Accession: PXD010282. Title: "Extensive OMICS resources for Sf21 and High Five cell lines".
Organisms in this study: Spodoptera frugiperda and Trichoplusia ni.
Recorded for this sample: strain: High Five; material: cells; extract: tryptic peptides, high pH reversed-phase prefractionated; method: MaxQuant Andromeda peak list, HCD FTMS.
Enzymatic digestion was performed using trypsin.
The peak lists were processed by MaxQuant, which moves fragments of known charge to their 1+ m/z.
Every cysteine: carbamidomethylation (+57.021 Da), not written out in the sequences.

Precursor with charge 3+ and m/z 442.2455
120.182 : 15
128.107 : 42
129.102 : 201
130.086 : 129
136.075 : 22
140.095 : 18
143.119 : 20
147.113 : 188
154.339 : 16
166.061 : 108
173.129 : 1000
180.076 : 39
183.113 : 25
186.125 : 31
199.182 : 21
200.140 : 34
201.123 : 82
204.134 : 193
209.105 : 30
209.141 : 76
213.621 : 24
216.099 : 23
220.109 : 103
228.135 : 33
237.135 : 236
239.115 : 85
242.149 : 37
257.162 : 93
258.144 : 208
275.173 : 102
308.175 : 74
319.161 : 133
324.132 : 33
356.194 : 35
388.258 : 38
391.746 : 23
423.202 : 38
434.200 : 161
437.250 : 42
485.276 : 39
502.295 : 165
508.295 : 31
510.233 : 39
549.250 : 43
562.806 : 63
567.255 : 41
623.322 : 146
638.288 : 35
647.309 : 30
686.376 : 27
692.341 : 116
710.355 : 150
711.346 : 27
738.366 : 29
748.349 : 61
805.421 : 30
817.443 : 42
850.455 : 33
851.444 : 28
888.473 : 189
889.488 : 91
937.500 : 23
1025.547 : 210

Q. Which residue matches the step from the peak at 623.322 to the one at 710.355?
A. gap=87.033; residue=serine (S); residue mass=87.032

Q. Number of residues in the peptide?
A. A total of 12 residues.

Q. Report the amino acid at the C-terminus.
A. The residue is lysine (K).

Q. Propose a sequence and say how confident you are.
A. SIVHADSLNIQK (99%)

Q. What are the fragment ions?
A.
  129.102 y1-H2O
  130.086 y1-NH3
  147.113 y1
  173.129 a2
  183.113 b2-H2O
  200.140 int(LN-CO)
  201.123 b2
  209.105 int(HA)
  209.141 int(VH-CO)
  228.135 int(LN)
  237.135 int(VH)
  242.149 int(IQ)
  257.162 y2-H2O
  258.144 y2-NH3
  275.173 y2
  308.175 int(VHA)
  324.132 int(HAD)
  356.194 int(NIQ)
  388.258 y3
  423.202 int(VHAD)
  437.250 b4
  485.276 y4-NH3
  502.295 y4
  508.295 b5
  562.806 y10(2+)
  623.322 b6
  692.341 b7-H2O
  710.355 b7
  805.421 b8-H2O
  817.443 y7
  888.473 y8
  1025.547 y9

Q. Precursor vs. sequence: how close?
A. Error in ppm: 0.0 (calculated m/z 442.2455).

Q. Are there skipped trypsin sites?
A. There are none.

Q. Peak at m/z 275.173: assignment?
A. The ion at m/z 275.173 is y2, corresponding to the last 2 residues (QK), charge 1+.

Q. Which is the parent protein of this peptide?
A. Integrin alpha-PS2 isoform X1 (LOC113508828, A0A7E5X4Y9, Trichoplusia ni), residues 626 to 637.